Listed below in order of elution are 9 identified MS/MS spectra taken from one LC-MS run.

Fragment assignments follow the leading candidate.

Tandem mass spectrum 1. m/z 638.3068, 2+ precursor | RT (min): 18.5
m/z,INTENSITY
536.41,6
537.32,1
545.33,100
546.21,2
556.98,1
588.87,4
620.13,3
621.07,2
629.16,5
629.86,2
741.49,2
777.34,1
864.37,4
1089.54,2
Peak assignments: [(864.37, "y8"), (1089.54, "y10"), (545.33, "y10^2+"), (588.87, "y11^2+"), (536.41, "y10-18^2+"), (629.16, "prec-18^2+")]
Matches:
  VSPQSSDAEVEK, 0.90
Precursor error: +0.0 ppm; Matched intensity: 89%; Bonds covered: 3 of 11

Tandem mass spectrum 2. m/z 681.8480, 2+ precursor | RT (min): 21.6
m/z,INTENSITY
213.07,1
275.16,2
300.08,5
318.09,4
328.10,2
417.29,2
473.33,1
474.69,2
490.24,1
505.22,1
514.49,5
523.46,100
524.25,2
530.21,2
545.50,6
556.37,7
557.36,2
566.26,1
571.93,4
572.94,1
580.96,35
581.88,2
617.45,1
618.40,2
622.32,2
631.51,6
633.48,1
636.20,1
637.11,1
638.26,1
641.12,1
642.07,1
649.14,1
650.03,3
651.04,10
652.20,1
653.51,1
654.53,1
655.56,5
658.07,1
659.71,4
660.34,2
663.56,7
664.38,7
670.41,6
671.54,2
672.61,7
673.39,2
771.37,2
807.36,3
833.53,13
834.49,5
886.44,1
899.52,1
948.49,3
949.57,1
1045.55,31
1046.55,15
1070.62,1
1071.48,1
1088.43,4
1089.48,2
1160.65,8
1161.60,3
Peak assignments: [(275.16, "y2"), (556.37, "y5"), (670.41, "y6"), (833.53, "y7"), (948.49, "y8"), (1045.55, "y9"), (523.46, "y9^2+"), (1160.65, "y10"), (580.96, "y10^2+"), (631.51, "y11^2+"), (318.09, "b3"), (530.21, "b5"), (807.36, "b7"), (1088.43, "b10"), (571.93, "y10-18^2+"), (622.32, "y11-18^2+"), (300.08, "b3-18"), (557.36, "y5 isotope"), (671.54, "y6 isotope"), (834.49, "y7 isotope"), (949.57, "y8 isotope"), (1046.55, "y9 isotope"), (1089.48, "b10 isotope"), (1161.60, "y10 isotope")]
Matches:
  TTDPDYNPAIKK, 0.99
Precursor error: -0.9 ppm; Matched intensity: 74%; Bonds covered: 8 of 11

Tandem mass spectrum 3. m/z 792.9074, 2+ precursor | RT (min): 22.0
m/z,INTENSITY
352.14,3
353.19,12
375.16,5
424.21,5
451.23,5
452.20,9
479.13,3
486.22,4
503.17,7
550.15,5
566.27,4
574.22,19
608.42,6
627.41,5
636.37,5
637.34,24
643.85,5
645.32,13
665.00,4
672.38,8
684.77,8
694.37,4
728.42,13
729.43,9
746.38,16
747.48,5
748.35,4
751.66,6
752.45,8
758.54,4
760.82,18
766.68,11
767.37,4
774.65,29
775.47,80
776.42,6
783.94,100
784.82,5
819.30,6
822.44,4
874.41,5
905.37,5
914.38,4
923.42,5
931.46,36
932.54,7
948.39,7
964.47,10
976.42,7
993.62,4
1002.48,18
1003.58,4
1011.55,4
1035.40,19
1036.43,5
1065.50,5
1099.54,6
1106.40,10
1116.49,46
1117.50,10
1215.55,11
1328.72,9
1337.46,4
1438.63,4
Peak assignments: [(375.16, "y3"), (503.17, "y4"), (574.22, "y5"), (645.32, "y6"), (746.38, "y7"), (874.41, "y8"), (931.46, "y9"), (1002.48, "y10"), (1116.49, "y11"), (1215.55, "y12"), (608.42, "y12^2+"), (1328.72, "y13"), (665.00, "y13^2+"), (1011.55, "b10"), (486.22, "y4-17"), (627.41, "y6-18"), (728.42, "y7-18"), (914.38, "y9-17"), (1099.54, "y11-17"), (352.14, "b3-18"), (353.19, "b3-17"), (451.23, "b4-18"), (452.20, "b4-17"), (566.27, "b5-17"), (636.37, "b6-18"), (637.34, "b6-17"), (694.37, "b7-17"), (822.44, "b8-17"), (923.42, "b9-17"), (993.62, "b10-18"), (1065.50, "b11-17"), (783.94, "prec-18^2+"), (747.48, "y7 isotope"), (932.54, "y9 isotope"), (1003.58, "y10 isotope"), (1117.50, "y11 isotope")]
Matches:
  QQLVNAGQTAAQNNK, 0.99
Precursor error: -0.8 ppm; Matched intensity: 60%; Bonds covered: 11 of 14

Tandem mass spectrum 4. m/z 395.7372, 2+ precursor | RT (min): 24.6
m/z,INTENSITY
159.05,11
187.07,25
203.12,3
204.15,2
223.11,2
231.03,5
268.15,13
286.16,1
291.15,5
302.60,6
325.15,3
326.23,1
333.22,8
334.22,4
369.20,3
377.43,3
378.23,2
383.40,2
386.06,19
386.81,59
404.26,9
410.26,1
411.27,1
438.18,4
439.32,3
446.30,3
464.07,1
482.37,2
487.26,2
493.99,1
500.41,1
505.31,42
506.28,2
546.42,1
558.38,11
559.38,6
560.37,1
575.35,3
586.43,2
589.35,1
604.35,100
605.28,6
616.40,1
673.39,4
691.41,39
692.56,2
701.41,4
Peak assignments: [(291.15, "y3"), (404.26, "y4"), (505.31, "y5"), (604.35, "y6"), (302.60, "y6^2+"), (691.41, "y7"), (187.07, "b2"), (487.26, "y5-18"), (673.39, "y7-18"), (268.15, "b3-18"), (369.20, "b4-18"), (159.05, "a2"), (386.81, "prec-18^2+"), (506.28, "y5 isotope"), (605.28, "y6 isotope"), (692.56, "y7 isotope")]
Matches:
  VSVTLSGK, 0.99
Precursor error: +0.3 ppm; Matched intensity: 76%; Bonds covered: 5 of 7

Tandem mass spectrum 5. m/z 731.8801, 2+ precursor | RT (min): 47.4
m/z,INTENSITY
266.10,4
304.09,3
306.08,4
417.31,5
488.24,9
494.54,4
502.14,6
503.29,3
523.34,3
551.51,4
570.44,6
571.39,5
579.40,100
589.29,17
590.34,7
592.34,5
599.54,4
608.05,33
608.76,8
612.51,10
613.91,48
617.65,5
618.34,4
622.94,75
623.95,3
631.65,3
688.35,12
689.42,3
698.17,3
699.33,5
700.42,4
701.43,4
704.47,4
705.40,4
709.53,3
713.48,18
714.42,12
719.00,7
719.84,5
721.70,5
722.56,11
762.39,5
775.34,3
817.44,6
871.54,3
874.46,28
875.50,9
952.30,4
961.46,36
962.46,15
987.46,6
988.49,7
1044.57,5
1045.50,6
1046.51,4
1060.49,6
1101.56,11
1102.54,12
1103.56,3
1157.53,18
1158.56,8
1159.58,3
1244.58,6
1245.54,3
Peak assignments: [(304.09, "y2"), (417.31, "y3"), (488.24, "y4"), (688.35, "y6"), (817.44, "y7"), (874.46, "y8"), (961.46, "y9"), (1060.49, "y10"), (1157.53, "y11"), (579.40, "y11^2+"), (1244.58, "y12"), (622.94, "y12^2+"), (306.08, "b3"), (502.14, "b5"), (775.34, "b8"), (1046.51, "b11"), (1159.58, "b12"), (613.91, "y12-18^2+"), (618.34, "a7"), (589.29, "b6 or y5"), (722.56, "prec-18^2+"), (689.42, "y6 isotope"), (875.50, "y8 isotope"), (962.46, "y9 isotope"), (1158.56, "y11 isotope"), (1245.54, "y12 isotope")]
Matches:
  FASPVSGEVTAIER, 0.99
Precursor error: -0.5 ppm; Matched intensity: 65%; Bonds covered: 10 of 13

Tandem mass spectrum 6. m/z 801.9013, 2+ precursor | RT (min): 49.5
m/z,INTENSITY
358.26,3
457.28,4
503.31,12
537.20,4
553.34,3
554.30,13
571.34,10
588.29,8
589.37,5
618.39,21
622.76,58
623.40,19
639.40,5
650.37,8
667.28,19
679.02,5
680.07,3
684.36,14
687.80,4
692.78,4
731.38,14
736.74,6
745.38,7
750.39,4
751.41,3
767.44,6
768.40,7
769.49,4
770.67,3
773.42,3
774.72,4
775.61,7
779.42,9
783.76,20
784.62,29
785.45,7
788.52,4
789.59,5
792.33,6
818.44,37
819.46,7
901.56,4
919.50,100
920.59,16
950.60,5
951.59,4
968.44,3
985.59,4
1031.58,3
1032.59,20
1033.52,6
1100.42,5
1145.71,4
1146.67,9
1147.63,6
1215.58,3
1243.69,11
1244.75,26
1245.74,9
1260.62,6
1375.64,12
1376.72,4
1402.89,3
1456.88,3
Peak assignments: [(503.31, "y4"), (618.39, "y5"), (731.38, "y6"), (818.44, "y7"), (919.50, "y8"), (1032.59, "y9"), (1146.67, "y10"), (1260.62, "y11"), (1375.64, "y12"), (745.38, "y13^2+"), (457.28, "b4"), (571.34, "b5"), (684.36, "b6"), (785.45, "b7"), (985.59, "b9"), (1100.42, "b10"), (1215.58, "b11"), (901.56, "y8-18"), (1243.69, "y11-17"), (553.34, "b5-18"), (554.30, "b5-17"), (667.28, "b6-17"), (767.44, "b7-18"), (768.40, "b7-17"), (968.44, "b9-17"), (769.49, "b7-17 isotope"), (819.46, "y7 isotope"), (920.59, "y8 isotope"), (1033.52, "y9 isotope"), (1147.63, "y10 isotope"), (1376.72, "y12 isotope")]
Matches:
  INDNNITSLDDLQK, 0.99
Precursor error: -1.0 ppm; Matched intensity: 58%; Bonds covered: 11 of 13

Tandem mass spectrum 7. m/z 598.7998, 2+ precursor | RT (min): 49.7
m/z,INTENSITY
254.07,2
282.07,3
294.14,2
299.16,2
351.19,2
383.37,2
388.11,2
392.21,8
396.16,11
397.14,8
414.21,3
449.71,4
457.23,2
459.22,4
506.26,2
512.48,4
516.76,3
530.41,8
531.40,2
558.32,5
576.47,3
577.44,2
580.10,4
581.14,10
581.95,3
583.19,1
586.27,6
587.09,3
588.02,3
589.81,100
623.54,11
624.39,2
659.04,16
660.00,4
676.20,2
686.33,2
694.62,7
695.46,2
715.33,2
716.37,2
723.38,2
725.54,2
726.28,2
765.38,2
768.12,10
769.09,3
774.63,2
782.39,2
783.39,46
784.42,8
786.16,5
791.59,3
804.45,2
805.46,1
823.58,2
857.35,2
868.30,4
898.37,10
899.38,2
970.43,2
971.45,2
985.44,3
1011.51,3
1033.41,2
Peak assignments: [(294.14, "y2"), (457.23, "y3"), (558.32, "y4"), (783.39, "y6"), (392.21, "y6^2+"), (898.37, "y7"), (449.71, "y7^2+"), (1011.51, "y8"), (506.26, "y8^2+"), (299.16, "b3"), (414.21, "b4"), (282.07, "b3-17"), (396.16, "b4-18"), (723.38, "b7-17"), (589.81, "prec-18^2+"), (784.42, "y6 isotope"), (899.38, "y7 isotope")]
Matches:
  QGIDPQTYFK, 0.99
Precursor error: -1.9 ppm; Matched intensity: 56%; Bonds covered: 6 of 9

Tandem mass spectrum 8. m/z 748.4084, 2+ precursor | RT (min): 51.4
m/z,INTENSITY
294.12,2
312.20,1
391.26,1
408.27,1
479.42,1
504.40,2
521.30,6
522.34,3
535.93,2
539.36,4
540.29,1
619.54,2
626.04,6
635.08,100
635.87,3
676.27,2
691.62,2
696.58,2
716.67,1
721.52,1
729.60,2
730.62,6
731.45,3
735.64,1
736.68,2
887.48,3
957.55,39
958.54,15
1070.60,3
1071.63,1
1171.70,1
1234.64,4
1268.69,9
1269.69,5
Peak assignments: [(676.27, "y6"), (957.55, "y9"), (1070.60, "y10"), (535.93, "y10^2+"), (1268.69, "y12"), (635.08, "y12^2+"), (539.36, "b5"), (408.27, "b4-18"), (521.30, "b5-18"), (540.29, "b5 isotope"), (958.54, "y9 isotope"), (1071.63, "y10 isotope"), (1269.69, "y12 isotope")]
Matches:
  NLPTLPIANSDNVK, 0.90
Precursor error: -1.3 ppm; Matched intensity: 79%; Bonds covered: 4 of 13

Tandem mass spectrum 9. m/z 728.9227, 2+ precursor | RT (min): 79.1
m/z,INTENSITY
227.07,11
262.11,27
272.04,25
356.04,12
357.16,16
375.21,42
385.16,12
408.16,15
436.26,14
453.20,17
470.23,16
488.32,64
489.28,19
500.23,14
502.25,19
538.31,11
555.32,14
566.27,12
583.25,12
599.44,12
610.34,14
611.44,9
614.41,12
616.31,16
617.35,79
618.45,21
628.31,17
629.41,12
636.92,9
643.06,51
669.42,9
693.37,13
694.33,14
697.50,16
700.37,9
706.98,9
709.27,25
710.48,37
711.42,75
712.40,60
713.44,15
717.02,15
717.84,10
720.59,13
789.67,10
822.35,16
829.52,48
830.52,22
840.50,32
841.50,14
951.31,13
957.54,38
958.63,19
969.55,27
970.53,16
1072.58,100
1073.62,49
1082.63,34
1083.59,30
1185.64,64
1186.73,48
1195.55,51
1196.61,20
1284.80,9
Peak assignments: [(262.11, "y2"), (375.21, "y3"), (488.32, "y4"), (617.35, "y5"), (829.52, "y7"), (957.54, "y8"), (1072.58, "y9"), (1185.64, "y10"), (1284.80, "y11"), (643.06, "y11^2+"), (272.04, "b3"), (385.16, "b4"), (500.23, "b5"), (628.31, "b6"), (840.50, "b8"), (969.55, "b9"), (1082.63, "b10"), (1195.55, "b11"), (610.34, "b6-18"), (822.35, "b8-18"), (357.16, "y3-18 or a4"), (470.23, "y4-18 or y8-18^2+"), (489.28, "y4 isotope"), (618.45, "y5 isotope"), (830.52, "y7 isotope"), (841.50, "b8 isotope"), (958.63, "y8 isotope"), (970.53, "b9 isotope"), (1073.62, "y9 isotope"), (1186.73, "y10 isotope"), (1196.61, "b11 isotope")]
Matches:
  TAVIDQVIEILSR, 0.99
Precursor error: +0.8 ppm; Matched intensity: 64%; Bonds covered: 9 of 12

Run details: Enzymatic digestion was performed using trypsin. The instrument was LTQ Orbitrap Velos, and the fragmentation method was CID. Expect fragment mass errors of up to 0.5 m/z.